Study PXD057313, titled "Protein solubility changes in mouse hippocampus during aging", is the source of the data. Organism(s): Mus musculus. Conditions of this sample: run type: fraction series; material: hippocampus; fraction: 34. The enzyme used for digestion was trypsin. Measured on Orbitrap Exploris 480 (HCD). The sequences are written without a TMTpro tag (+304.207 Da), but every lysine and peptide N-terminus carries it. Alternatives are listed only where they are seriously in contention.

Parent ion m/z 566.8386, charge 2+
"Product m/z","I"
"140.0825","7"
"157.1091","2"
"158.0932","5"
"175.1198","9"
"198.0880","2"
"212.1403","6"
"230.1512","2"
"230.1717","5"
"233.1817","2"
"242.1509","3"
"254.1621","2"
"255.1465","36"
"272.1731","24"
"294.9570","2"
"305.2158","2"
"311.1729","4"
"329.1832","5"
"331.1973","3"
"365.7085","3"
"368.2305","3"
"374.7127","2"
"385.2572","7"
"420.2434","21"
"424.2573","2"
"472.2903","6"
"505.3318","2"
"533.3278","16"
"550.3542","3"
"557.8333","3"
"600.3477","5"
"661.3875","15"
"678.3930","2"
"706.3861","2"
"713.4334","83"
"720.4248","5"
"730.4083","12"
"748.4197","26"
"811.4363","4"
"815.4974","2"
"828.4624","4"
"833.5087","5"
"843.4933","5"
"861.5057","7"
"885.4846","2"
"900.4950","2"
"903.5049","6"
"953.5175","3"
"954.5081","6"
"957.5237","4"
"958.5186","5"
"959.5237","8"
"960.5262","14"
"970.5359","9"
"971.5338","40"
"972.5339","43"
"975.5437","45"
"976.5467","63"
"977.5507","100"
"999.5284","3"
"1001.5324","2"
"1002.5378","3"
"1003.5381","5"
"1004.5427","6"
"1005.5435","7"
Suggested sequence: DIQSLPR
Confidence: high, 99%
Mods: only the fixed ones | Chemical formula: C43[13C]7H86N12[15N]2O15 | Calculated mass: 1131.6573 Da | Intensity explained: 42% | Backbone bonds with an ion: 6 of 6 | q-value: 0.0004 | Observed mass: 1131.663 Da
Ions assigned:
* 175.1198 = y1 +R
* 272.1731 = y2 +P
* 385.2572 = y3 +L
* 472.2903 = y4 +S
* 600.3477 = y5 +Q
* 713.4334 = y6 +I
* 420.2434 = b1 +D
* 533.3278 = b2 +I
* 661.3875 = b3 +Q
* 748.4197 = b4 +S
* 861.5057 = b5 +L
* 157.1091 = y1-H2O
* 158.0932 = y1-NH3
* 254.1621 = y2-H2O
* 255.1465 = y2-NH3
* 368.2305 = y3-NH3
* 730.4083 = b4-H2O
* 843.4933 = b5-H2O
* 505.3318 = a2
* 720.4248 = a4
* 833.5087 = a5
* 557.8333 = parent-H2O(2+)
* 311.1729 = internal IQS-H2O
* 329.1832 = internal IQS
* 305.2158 = intact tag